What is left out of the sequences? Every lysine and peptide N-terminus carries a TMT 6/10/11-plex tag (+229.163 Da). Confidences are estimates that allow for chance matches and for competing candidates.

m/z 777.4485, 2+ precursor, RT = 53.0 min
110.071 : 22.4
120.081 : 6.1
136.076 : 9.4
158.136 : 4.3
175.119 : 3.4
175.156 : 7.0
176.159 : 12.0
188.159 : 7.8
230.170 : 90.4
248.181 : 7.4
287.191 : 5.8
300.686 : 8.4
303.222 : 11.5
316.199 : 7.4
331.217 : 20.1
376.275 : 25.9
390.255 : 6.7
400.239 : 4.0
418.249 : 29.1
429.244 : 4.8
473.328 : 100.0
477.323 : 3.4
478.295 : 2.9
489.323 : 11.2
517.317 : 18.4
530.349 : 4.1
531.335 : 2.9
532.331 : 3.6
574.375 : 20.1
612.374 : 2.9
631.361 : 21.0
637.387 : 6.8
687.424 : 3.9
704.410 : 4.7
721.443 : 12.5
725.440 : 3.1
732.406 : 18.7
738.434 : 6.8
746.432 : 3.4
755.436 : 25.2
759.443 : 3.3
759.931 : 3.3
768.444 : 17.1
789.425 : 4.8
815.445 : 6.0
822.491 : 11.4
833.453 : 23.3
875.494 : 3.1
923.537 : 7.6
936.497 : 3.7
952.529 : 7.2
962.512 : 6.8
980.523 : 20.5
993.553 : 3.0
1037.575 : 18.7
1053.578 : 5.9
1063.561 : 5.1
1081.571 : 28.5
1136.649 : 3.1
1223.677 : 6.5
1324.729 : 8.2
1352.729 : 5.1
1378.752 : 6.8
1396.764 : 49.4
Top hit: TSVNTTFTPK - 0.99
Modified residues: only the fixed ones
Formula: C64[13C]8H118N14[15N]2O21
Intensity explained: 69%
Bonds covered: 9 of 9
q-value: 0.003
Neutral mass: 1552.882 Da
Peptide ends: one end was not made by the enzyme
Residues whose order the peaks leave open: none
Labelled peaks: y2 = 473.328, whole tag = 230.170, b2 = 418.249, b8 = 1081.571, y1 = 376.275, b6 = 833.453, b4 = 631.361, b7 = 980.523, b1 = 331.217, y3 = 574.375, y7 = 1037.575, b5 = 732.406, b3 = 517.317, prec-H2O(2+) = 768.444, y4 = 721.443, a1 = 303.222, y5 = 822.491, a3 = 489.323, y6 = 923.537, a7 = 952.529, b7-H2O = 962.512, a2 = 390.255, y9 = 1223.677, Imm-F = 120.081, b6-H2O = 815.445, a8 = 1053.578, b8-H2O = 1063.561, y4-NH3 = 704.410, b2-H2O = 400.239, y8 = 1136.649

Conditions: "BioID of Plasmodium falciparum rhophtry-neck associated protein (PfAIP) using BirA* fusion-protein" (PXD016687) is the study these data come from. Organism: Plasmodium falciparum. Experimental condition: material: schizont-infected erythrocytes; genotype: PfAIP-2xFKBP-GFP with mCherry-FRB-BirA* ligase; extract: streptavidin enrichment of biotinylated proteins; method: TMT labelling, nanoLC-MS/MS Q Exactive Plus, positive DDA; mixed samples: rapalog-treated and untreated. The protease here was trypsin.